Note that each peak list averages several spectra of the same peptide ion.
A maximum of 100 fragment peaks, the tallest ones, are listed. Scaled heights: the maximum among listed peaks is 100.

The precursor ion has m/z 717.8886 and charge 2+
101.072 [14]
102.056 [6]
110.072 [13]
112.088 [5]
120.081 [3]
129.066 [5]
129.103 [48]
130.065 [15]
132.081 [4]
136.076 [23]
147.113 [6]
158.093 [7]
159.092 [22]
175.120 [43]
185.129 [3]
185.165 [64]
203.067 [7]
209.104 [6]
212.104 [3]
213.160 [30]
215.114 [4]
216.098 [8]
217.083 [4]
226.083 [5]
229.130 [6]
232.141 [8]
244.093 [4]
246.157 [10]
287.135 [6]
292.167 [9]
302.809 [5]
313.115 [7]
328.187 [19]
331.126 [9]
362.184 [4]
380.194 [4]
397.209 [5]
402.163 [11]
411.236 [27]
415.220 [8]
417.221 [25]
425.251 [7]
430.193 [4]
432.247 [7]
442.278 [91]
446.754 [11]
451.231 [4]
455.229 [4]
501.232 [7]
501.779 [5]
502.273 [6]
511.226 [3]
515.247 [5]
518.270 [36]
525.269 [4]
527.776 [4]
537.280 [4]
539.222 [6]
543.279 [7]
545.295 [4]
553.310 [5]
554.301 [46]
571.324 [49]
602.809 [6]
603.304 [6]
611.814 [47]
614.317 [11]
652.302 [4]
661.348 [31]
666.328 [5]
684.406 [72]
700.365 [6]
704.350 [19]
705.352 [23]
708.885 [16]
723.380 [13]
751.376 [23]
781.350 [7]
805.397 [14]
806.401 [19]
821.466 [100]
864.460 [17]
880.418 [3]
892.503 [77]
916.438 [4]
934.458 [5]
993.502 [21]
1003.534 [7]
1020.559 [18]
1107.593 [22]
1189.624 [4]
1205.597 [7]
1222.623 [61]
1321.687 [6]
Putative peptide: IVDSQAHLEPVAR - secure
Theoretical neutral mass: 1433.7627 Da
Intensity explained: 75%
Bonds covered: 11 of 12
Order not fixed by the main ion series: P10-V11
Labelled peaks:
ion	m/z
immonium Q	101.072
immonium E	102.056
immonium H	110.072
immonium R-NH3	112.088
y1-NH3	158.093
y1	175.120
a2	185.165
int(DS)	203.067
int(AH)	209.104
b2	213.160
int(SQ)	216.098
y2-NH3	229.130
y2	246.157
int(SQA)	287.135
int(DSQ-H2O)	313.115
b3	328.187
int(DSQ)	331.126
int(HLE-H2O)	362.184
int(HLE)	380.194
b4-H2O	397.209
int(DSQA)	402.163
y7²⁺	411.236
b4	415.220
y4-NH3	425.251
int(VDSQ)	430.193
y4	442.278
y8²⁺	446.754
int(AHLE)	451.231
y9-H2O²⁺	501.779
y9-NH3²⁺	502.273
b5-H2O	525.269
b5	543.279
y10-H2O²⁺	545.295
y5-H2O	553.310
y10²⁺	554.301
y5	571.324
y11-H2O²⁺	602.809
y11-NH3²⁺	603.304
y11²⁺	611.814
b6	614.317
y12²⁺	661.348
y6	684.406
parent-H2O²⁺	708.885
a7	723.380
b7	751.376
y7	821.466
b8	864.460
y8	892.503
b9	993.502
y9-NH3	1003.534
y9	1020.559
y10	1107.593
b11	1189.624
y11-NH3	1205.597
y11	1222.623
y12	1321.687

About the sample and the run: Sample source (organism): Escherichia coli. Fragmentation method: HCD.